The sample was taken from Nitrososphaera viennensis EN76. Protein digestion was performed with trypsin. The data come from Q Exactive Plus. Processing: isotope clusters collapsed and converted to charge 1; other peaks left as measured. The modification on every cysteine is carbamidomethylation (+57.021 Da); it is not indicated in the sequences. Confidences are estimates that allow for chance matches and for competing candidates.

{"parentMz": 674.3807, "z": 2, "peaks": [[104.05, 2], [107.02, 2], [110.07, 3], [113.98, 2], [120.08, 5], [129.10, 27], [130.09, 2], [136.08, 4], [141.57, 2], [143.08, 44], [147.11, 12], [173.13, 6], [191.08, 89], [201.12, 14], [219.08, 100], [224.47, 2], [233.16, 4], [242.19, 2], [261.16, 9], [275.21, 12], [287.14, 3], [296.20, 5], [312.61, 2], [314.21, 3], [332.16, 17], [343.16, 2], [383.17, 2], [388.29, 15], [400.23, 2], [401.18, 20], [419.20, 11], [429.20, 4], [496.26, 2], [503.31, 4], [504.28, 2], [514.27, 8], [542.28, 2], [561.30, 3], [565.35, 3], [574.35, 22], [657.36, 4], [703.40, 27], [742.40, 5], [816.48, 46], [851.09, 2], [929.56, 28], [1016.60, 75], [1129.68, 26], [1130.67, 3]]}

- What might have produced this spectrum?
    SMLSLLEADLKK (prob. 99%)

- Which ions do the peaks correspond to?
  104.05 imm M; 129.10 y1-H2O; 130.09 y1-NH3; 147.11 y1; 173.13 int LS-CO; 191.08 a2; 201.12 int LS; 219.08 b2; 242.19 int LK; 275.21 y2; 296.20 int LSL-H2O; 314.21 int LSL; 332.16 b3; 388.29 y3; 400.23 y7-NH3²⁺; 401.18 b4-H2O; 419.20 b4; 429.20 int LEAD; 503.31 y4; 514.27 b5-H2O; 565.35 y10²⁺; 574.35 y5; 703.40 y6; 816.48 y7; 929.56 y8; 1016.60 y9; 1129.68 y10